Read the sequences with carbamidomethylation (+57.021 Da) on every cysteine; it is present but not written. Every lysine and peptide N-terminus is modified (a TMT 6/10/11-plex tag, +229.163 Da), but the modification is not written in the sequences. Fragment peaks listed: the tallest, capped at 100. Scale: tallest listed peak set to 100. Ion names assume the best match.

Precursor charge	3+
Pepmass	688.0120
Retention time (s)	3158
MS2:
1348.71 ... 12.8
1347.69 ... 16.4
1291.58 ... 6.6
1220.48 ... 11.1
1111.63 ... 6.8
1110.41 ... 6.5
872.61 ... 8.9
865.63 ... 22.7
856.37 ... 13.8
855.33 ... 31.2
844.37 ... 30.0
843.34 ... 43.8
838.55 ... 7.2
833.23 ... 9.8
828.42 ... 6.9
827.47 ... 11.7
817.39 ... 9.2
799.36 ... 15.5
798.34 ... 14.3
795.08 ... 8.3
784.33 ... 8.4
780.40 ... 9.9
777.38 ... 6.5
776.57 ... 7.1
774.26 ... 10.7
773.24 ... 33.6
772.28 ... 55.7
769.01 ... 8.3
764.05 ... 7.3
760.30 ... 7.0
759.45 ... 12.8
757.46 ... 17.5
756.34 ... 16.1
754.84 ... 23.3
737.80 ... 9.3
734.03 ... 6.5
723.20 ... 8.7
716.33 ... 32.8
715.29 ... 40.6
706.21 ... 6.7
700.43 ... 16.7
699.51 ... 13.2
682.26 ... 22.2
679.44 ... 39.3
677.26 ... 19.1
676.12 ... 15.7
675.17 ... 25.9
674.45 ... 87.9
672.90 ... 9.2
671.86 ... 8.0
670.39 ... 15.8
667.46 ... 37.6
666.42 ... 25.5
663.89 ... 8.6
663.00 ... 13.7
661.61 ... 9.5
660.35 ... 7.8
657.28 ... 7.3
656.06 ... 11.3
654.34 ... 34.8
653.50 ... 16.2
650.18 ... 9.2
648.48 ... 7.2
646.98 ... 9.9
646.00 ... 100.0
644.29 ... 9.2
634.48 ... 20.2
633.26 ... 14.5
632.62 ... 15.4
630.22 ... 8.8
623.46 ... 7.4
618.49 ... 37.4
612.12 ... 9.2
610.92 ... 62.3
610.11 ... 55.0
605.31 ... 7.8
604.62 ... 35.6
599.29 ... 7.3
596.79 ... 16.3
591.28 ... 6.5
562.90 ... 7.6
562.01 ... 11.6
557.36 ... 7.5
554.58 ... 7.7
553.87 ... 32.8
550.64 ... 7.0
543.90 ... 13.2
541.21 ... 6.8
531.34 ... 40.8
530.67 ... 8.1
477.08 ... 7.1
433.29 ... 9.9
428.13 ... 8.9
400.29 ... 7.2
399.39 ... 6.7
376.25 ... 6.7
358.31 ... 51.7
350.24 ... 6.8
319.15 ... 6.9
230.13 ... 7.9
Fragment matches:
mz,ion
646.00,b12++
674.45,b13++
772.28,y8
610.11,b11++
358.31,y7++
843.34,y9
715.29,y7
604.62,y13++
773.24,y8 iso1
553.87,b10++
855.33,b7
844.37,y9 iso1
754.84,y16++
682.26,precursor-H2O+++
1347.69,b13
632.62,y14++
798.34,b6
856.37,b7 iso1
1348.71,b13 iso1
780.40,b6-H2O
872.61,b17++
319.15,y3
706.21,y15++
1110.41,y12
Proposed sequence: GPP[Oxidation]GPM[Oxidation]GPPGLAGPP[Oxidation]GESGR - very low, 30% or GPP[Oxidation]GP[Oxidation]MGPPGLAGPP[Oxidation]GESGR - very low, 25% or GP[Oxidation]P[Oxidation]GPMGPPGLAGPP[Oxidation]GESGR - very low, 10%

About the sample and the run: Sample origin: Homo sapiens. Enzyme: trypsin. Instrument used: Orbitrap Fusion. Fragmentation used: CID. MS2 resolution: low (0.5 m/z tolerance).